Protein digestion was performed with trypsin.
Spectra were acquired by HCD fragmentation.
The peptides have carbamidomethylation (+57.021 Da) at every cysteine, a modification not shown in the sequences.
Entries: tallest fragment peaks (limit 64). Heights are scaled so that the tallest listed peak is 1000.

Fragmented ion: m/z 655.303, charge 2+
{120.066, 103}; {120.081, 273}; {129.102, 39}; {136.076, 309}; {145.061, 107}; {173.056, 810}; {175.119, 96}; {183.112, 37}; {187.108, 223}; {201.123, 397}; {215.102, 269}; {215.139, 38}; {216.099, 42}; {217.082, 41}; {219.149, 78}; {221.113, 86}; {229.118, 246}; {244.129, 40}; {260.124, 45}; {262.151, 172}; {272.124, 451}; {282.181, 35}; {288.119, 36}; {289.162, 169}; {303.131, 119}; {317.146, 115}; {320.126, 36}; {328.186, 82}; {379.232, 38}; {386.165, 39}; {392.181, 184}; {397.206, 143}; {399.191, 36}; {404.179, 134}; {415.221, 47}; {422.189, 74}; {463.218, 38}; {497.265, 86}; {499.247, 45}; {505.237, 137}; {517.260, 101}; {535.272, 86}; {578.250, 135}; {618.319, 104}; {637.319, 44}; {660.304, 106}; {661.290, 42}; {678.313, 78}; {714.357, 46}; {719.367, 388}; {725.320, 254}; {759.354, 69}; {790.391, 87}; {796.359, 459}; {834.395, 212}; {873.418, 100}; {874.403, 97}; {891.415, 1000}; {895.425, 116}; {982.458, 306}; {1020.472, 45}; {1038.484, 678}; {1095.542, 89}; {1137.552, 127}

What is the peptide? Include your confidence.
(+43.01)-EVFGDTLNESR
Estimated probability: 99%
Runners-up: none

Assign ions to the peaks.
175.119  y1+
262.151  y2+
505.237  y4+
618.319  y5+
719.367  y6+
834.395  y7+
891.415  y8+
1038.484  y9+
1137.552  y10+
173.056  b1+
272.124  b2+
1020.472  y9-H2O+
145.061  a1+
244.129  a2+
215.139  internal TL
217.082  internal DT
320.126  internal FGD
120.081  imm F

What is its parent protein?
BTB/POZ domain-containing protein KCTD8 (KCTD8, Q6ZWB6), residues 246 to 256; the same sequence is also encoded elsewhere (other genes: 1).

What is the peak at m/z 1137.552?
Identity of m/z 1137.552: y10+ - the last 10 residues (VFGDTLNESR), charge 1+.

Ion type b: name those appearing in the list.
b1 and b2.